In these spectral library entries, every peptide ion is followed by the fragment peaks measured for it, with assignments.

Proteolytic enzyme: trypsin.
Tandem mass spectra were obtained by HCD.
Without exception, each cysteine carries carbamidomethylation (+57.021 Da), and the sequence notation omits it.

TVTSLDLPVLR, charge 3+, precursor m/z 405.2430
84.045=0.033 | 84.081=0.046 |
86.097=1.000 "imm. L/I" | 86.101=0.019 |
88.040=0.075 "imm. D" | 96.953=0.018 |
98.060=0.020 | 101.071=0.087 |
103.054=0.019 | 110.072=0.027 |
112.087=0.039 "imm. R-NH3" | 115.087=0.040 |
116.071=0.082 | 120.081=0.552 |
127.051=0.018 | 128.107=0.066 |
129.102=0.066 | 130.086=0.026 |
136.075=0.027 | 139.086=0.017 |
143.081=0.031 | 145.061=0.034 |
147.113=0.034 | 155.118=0.031 |
156.113=0.049 | 158.092=0.080 "y1-NH3" |
161.092=0.125 "internal TS-CO" | 169.134=0.225 "internal PV-CO" |
171.076=0.063 "internal TS-H2O" | 172.601=0.018 |
173.056=0.031 | 173.128=0.717 "a2" |
175.119=0.413 "y1" | 183.112=0.027 "b2-H2O" |
185.165=0.040 "internal VL-CO" | 189.087=0.170 "internal TS" |
197.128=0.157 "internal PV" | 201.123=0.342 "b2" |
213.160=0.027 "internal VL" | 228.171=0.023 |
229.118=0.040 "internal LD" | 242.666=0.182 "y4^2" |
271.176=0.104 "y2-NH3" | 277.155=0.020 |
284.160=0.094 "b3-H2O" | 288.203=0.167 "y2" |
302.171=0.060 "b3" | 310.212=0.028 "internal LPV" |
316.150=0.068 "internal SLD" | 322.188=0.016 |
348.198=0.017 | 353.182=0.028 |
370.243=0.022 "y3-NH3" | 371.192=0.053 "b4-H2O" |
387.271=0.228 "y3" | 391.208=0.059 |
399.186=0.025 | 417.198=0.086 "internal TSLD" |
467.299=0.051 "y4-NH3" | 471.238=0.016 |
484.325=0.513 "y4" | 488.261=0.081 |
597.408=0.082 "y5" | 712.435=0.039 "y6"
Reliability: 0.99